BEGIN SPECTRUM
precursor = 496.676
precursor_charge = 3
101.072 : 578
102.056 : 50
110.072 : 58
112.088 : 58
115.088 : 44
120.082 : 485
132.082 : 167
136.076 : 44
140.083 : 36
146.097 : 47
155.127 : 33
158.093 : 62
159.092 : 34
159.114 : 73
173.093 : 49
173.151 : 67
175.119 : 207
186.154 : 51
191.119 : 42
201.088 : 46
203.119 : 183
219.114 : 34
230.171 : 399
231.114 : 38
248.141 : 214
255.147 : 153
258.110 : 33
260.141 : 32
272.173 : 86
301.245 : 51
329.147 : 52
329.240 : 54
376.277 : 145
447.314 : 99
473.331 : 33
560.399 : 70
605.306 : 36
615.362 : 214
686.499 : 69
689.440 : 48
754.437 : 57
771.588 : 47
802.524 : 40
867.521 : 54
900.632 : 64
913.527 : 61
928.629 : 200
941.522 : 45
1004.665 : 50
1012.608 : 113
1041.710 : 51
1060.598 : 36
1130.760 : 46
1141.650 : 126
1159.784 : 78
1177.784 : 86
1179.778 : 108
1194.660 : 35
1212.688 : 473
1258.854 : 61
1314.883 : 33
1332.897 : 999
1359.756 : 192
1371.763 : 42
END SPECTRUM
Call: [TMT6plex]-VK[TMT6plex]LEIAK[TMT6plex]
Estimated confidence: 0.90
Mods: a TMT 6/10/11-plex tag on the N-terminus, a TMT 6/10/11-plex tag on K2 and a TMT 6/10/11-plex tag on K7
Chemical formula: C61[13C]12H129N12[15N]3O16
Theoretical neutral mass: 1487.0055 Da
Bond coverage: 6 of 6
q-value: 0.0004
Protein match: Chaperone protein ClpB (clpB1, Q0K9H5)
Organism: Cupriavidus necator
Observed mass: 1487.006 Da
Residues whose order the peaks leave open: none
Peak identities: 376.277 y1 +K[TMT6plex], 447.314 y2 +A, 560.399 y3 +I, 689.440 y4 +E, 802.524 y5 +L, 1159.784 y6 +K[TMT6plex], 329.240 b1 +[TMT6plex]-V, 686.499 b2 +K[TMT6plex], 928.629 b4 +LE, 1041.710 b5 +I, 301.245 a1, 771.588 a3, 900.632 a4, 102.056 imm. E, 230.171 intact tag

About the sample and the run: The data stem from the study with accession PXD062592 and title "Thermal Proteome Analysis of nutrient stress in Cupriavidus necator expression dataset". Species: Cupriavidus necator H16. Digested with trypsin. Tandem mass spectra were obtained on Q Exactive. The peak lists were processed by MaxQuant, which moves fragments of known charge to their 1+ m/z.